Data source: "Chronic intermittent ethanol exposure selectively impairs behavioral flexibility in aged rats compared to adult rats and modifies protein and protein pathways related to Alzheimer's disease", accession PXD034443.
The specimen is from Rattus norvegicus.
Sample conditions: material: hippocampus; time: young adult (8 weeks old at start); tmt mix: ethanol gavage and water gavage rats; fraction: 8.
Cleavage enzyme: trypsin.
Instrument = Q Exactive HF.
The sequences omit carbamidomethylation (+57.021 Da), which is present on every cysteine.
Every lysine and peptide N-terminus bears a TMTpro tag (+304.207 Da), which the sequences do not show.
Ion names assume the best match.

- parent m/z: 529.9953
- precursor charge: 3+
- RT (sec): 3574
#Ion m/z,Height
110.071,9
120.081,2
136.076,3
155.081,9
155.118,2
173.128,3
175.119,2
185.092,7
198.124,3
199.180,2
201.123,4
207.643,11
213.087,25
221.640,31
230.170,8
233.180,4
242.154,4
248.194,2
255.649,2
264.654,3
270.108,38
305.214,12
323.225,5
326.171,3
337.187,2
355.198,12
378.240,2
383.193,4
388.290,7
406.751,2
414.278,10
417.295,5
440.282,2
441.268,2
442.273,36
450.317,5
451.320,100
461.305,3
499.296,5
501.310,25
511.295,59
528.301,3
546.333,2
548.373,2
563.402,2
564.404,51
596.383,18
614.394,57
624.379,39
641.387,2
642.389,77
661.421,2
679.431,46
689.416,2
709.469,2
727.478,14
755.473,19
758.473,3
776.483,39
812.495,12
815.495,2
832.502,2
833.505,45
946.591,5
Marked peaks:
451.320  y1+ +K
564.404  y2+ +I
679.431  y3+ +D
776.483  y4+ +P
833.505  y5+ +G
946.591  y6+ +I
442.273  b1+ +H
221.640  b1++
642.389  b3+ +SL
755.473  b4+ +I
378.240  b4++
812.495  b5+ +G
406.751  b5++
661.421  y3-H2O+
758.473  y4-H2O+
815.495  y5-H2O+
511.295  b2-H2O+
624.379  b3-H2O+
414.278  a1+
501.310  a2+
614.394  a3+
727.478  a4+
155.081  internal GP
173.128  internal SL-CO
185.092  internal PD-CO
201.123  internal SL
213.087  internal PD
270.108  internal GPD
326.171  internal PDI
383.193  internal IGPD
110.071  H immonium
305.214  intact tag
Potential peptides:
1. HSLIGPDIK, probability 0.99
Modified residues: only the fixed ones | Precursor error: -0.0 ppm | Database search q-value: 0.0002 | Protein match: Multiple PDZ domain protein (Mpdz, O55164) | Location: 1064-1072